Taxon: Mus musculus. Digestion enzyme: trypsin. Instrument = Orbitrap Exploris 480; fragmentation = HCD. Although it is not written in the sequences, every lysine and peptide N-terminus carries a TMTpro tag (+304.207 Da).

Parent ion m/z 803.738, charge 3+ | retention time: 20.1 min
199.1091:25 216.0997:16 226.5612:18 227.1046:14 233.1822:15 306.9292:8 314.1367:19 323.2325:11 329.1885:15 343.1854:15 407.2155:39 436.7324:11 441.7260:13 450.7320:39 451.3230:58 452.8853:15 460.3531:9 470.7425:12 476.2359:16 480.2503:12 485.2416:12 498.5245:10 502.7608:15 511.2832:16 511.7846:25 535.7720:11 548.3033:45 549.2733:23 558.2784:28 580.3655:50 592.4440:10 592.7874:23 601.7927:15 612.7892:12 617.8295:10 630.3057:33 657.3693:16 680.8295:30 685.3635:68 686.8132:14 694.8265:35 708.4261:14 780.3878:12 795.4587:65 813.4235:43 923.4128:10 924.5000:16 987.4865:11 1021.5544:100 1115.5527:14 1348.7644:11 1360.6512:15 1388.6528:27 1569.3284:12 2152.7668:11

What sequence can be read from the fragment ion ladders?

A precursor at m/z 803.738 with charge 3+ means a neutral mass of 2408.192 Da.

y series, read from the C-terminus, starting from water plus a proton (19.018):
y1 451.3230: +432.3052 = K(+304.21)
y2 580.3655: +129.0425 = E
y3 708.4261: +128.0606 = Q
y4 795.4587: +87.0326 = S
y5 924.5000: +129.0413 = E
y6 1021.5544: +97.0544 = P
From the final y ion to the full peptide (MH+): 1387.65 = a gap that this step does not resolve

b ladder, starting at 1.007 for a proton, read from the N-terminus:
b2 548.3033: +547.2960 = possibly D + Q, or E + N, or G + W, after taking off the terminal +304.21
b3 685.3635: +137.0602 = H
b4 813.4235: +128.0600 = Q
b6 987.4865: +174.0630 = possibly A + C, or S + S
b7 1115.5527: +128.0662 = Q
b(n) 1388.6528: +273.1001 = possibly S + W

Sequence with mass gaps: [gap 547.2960]HQ[gap 174.0630]Q[gap 273.1001]PESQEK.

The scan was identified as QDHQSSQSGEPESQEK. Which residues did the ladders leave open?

547.2960 = [TMTpro]-QD (calculated 547.293)
174.0630 = SS (calculated 174.064)
273.1001 = SGE (calculated 273.096)
The whole peptide comes to 2408.170 Da, against 2408.192 measured.

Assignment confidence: 0.99
Assignments:
199.1091,internal EP-CO
216.0997,internal QS
227.1046,internal EP
314.1367,internal PES
343.1854,b3++
407.2155,b4++
441.7260,b5-H2O++
450.7320,b5++
451.3230,y1
485.2416,b6-H2O++
511.2832,y6++
548.3033,b2
549.2733,b7-H2O++
558.2784,b7++
580.3655,y2
592.7874,b8-H2O++
601.7927,b8++
630.3057,b9++
657.3693,a3
685.3635,b3
694.8265,b10++
708.4261,y3
795.4587,y4
813.4235,b4
924.5000,y5
987.4865,b6
1021.5544,y6
1115.5527,b7
1360.6512,a10
1388.6528,b10